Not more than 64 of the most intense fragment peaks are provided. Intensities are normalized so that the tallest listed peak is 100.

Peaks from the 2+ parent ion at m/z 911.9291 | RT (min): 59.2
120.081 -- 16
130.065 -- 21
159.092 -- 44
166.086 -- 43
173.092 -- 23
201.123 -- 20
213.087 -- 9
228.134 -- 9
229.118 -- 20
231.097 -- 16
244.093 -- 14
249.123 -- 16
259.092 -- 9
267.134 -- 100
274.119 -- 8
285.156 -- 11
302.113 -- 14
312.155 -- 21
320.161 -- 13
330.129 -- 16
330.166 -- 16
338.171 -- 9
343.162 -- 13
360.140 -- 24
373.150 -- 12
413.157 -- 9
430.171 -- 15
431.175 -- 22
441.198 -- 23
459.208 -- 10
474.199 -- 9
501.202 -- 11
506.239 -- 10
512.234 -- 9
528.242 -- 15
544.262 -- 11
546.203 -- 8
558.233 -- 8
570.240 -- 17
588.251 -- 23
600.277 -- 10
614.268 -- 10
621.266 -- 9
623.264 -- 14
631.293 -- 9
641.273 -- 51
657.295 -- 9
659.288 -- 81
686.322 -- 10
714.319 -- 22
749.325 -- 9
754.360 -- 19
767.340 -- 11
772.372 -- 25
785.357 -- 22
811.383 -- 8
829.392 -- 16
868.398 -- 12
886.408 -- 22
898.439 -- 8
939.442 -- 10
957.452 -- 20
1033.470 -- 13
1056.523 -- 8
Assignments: y1 = 166.086; y2 = 267.134; y3 = 338.171; y6 = 767.340; b2 = 229.118; b3 = 330.166; b4 = 459.208; b5 = 588.251; b6 = 659.288; b7 = 772.372; b8 = 829.392; b9 = 886.408; b10 = 957.452; b11 = 1056.523; y2-H2O = 249.123; y3-H2O = 320.161; y4-H2O = 506.239; y5-H2O = 621.266; y6-H2O = 749.325; y10-H2O = 1033.470; b3-H2O = 312.155; b4-H2O = 441.198; b5-H2O = 570.240; b6-H2O = 641.273; b7-H2O = 754.360; b8-H2O = 811.383; b9-H2O = 868.398; b10-H2O = 939.442; a2 = 201.123; a6 = 631.293; internal-AT = 173.092; internal-TE-H2O = 213.087; internal-VQ = 228.134; internal-TE = 231.097; internal-QD = 244.093; internal-EE = 259.092; internal-DW-CO = 274.119; internal-GGAV = 285.156; internal-DW = 302.113; internal-EEA = 330.129; internal-VQD = 343.162; internal-TEE = 360.140; internal-DWA = 373.150; internal-QDW = 430.171; internal-TEEA = 431.175; internal-DWAT = 474.199; immonium F = 120.081; immonium W = 159.092
Interpretation: DLTEEAIGGAVQDWATF - high
PTMs: none | Cleavages seen: 13 of 16 | Taxon: Homo sapiens

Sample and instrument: organism=Homo sapiens. Tandem mass spectra were obtained by HCD.